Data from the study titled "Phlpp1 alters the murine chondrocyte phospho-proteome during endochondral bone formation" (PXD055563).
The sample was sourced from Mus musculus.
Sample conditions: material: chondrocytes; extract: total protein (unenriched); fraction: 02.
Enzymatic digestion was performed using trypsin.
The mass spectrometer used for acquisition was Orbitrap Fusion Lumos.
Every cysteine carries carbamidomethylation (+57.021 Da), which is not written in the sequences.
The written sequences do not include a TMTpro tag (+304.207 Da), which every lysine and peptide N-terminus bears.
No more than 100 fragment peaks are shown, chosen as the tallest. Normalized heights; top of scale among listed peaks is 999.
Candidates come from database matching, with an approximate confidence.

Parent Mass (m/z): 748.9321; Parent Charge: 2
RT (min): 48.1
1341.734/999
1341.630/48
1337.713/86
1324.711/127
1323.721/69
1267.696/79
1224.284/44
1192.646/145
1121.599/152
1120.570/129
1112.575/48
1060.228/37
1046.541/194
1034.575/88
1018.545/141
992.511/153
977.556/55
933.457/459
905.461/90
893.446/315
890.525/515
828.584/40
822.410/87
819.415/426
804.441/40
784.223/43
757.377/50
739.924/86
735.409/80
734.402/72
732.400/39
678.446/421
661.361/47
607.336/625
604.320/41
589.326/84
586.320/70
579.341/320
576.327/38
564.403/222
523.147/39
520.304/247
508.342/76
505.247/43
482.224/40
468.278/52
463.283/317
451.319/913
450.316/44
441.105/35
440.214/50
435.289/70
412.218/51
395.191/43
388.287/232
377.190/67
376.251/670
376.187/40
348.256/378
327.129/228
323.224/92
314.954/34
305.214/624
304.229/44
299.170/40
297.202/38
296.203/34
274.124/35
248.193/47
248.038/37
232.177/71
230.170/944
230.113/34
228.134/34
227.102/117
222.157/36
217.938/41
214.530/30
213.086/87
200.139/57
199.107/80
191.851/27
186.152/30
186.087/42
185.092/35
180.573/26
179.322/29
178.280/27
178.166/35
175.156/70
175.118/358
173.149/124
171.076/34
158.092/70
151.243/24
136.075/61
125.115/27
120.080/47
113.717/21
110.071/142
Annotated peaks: 185.092 int(SP), 200.139 int(NI-CO), 213.086 int(PD), 228.134 int(NI), 305.214 tag ion, 327.129 int(PDN), 348.256 a1, 376.251 b1, 435.289 a2, 440.214 int(PDNI), 451.319 y1, 463.283 b2, 520.304 b3, 564.403 y2, 579.341 a4, 589.326 b4-H2O, 607.336 b4, 678.446 y3, 739.924 p-H2O^2, 819.415 b6, 890.525 y5, 905.461 a7, 933.457 b7, 977.556 y6, 1018.545 a8, 1034.575 y7, 1046.541 b8, 1121.599 y8
Candidate sequences:
  ASGSPDNIK [99%]
Modified residues: only the fixed ones; Elemental formula: C52[13C]14H111N13[15N]4O21; Monoisotopic mass: 1495.8492 Da; Precursor error: +0.3 ppm; Intensity explained: 53%; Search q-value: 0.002; Protein match: Pleiotropic regulator 1 (Plrg1, Q922V4); Position in protein: 387-395; Organism: Mus musculus; Neutral mass: 1495.850 Da; Specificity: one end was not made by the enzyme; Stretches of unproven order: P5-D6